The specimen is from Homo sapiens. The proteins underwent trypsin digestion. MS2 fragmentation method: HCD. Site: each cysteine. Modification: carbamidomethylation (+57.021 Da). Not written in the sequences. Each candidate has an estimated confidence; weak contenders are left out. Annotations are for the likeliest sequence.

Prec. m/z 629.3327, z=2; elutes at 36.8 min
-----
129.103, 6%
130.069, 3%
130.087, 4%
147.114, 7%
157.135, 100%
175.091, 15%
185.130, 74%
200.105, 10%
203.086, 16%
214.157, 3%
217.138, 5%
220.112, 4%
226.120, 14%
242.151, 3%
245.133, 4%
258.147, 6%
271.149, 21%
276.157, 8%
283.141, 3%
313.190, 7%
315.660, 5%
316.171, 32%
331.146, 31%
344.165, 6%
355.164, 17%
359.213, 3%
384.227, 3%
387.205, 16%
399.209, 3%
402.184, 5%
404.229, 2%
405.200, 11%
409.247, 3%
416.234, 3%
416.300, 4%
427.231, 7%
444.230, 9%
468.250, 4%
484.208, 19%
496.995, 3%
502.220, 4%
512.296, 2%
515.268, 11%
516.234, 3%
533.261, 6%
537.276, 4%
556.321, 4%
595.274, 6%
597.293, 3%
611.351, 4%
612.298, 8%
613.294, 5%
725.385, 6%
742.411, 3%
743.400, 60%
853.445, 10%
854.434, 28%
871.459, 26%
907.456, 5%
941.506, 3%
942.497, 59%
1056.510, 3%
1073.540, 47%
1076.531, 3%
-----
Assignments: y1+ at 147.114; y2+ at 276.157; y3+ at 405.200; y4+ at 533.261; y5++ at 315.660; y6+ at 743.400; y7+ at 871.459; y8+ at 942.497; y9+ at 1073.540; y9++ at 537.276; b2+ at 185.130; b3+ at 316.171; b4+ at 387.205; b5+ at 515.268; y1-H2O+ at 129.103; y1-NH3+ at 130.087; y2-H2O+ at 258.147; y4-NH3+ at 516.234; y5-H2O+ at 612.298; y5-NH3+ at 613.294; y6-H2O+ at 725.385; y7-H2O+ at 853.445; y7-NH3+ at 854.434; y7-H2O++ at 427.231; y9-NH3+ at 1056.510; a2+ at 157.135; a4+ at 359.213; int. MA-CO at 175.091; int. AQ at 200.105; int. MA at 203.086; int. QL-CO at 214.157; int. IM-CO at 217.138; int. PQ at 226.120; int. QL at 242.151; int. IM at 245.133; int. AQL at 313.190; int. MAQ at 331.146; int. PQE at 355.164; int. IMAQ at 444.230; int. LPQE at 468.250; int. PQEE at 484.208
Ranking:
- AIMAQLPQEEK (0.70)
- AIMAQLPQEQ(deam)K (0.20)
Neutral mass: 1256.651 Da